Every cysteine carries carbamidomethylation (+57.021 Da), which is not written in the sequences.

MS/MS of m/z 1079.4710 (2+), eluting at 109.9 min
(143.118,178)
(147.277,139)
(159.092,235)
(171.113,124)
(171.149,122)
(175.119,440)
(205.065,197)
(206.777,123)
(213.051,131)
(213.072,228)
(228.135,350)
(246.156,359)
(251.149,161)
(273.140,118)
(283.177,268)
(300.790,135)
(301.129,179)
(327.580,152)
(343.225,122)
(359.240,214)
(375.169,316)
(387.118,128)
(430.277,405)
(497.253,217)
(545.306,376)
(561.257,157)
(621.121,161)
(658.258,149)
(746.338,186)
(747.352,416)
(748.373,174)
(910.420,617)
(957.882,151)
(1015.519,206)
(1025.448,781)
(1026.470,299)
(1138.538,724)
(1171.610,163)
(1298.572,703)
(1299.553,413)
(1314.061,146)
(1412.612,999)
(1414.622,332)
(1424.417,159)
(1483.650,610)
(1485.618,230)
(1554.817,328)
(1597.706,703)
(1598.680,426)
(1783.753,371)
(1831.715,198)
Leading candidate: GIGM[+15.9949]WNANCLDYSDDALAR
Confidence: 99%
Alternative assignments: none
PTMs: oxidation on M4; Error: +0.9 ppm; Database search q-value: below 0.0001; Taxon: Rattus norvegicus
Identified fragments:
y12 1412.612
y9 1025.448
y10 1138.538
y11 1298.572
y14 1597.706
y8 910.420
y13 1483.650
y1 175.119
y7 747.352
y4 430.277
y5 545.306
y15 1783.753
y2 246.156
b3 228.135
b4 375.169
immonium W 159.092
b5-CH4SO 497.253
y3 359.240
internal-GM[+15.9949] 205.065
b7 746.338
internal-WN 301.129
a2 143.118
b5 561.257
b6-NH3 658.258
b2 171.113

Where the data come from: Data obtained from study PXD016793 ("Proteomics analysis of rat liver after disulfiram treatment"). Taxon: Rattus norvegicus. Experimental condition: strain: Sprague-Dawley; material: liver; treatment: none (standard diet alone); dose: 0 mg/kg body weight; medium: standard diet; time: 12 weeks. Protease for the digest: trypsin. Spectra were acquired by HCD fragmentation; the instrument was Q Exactive.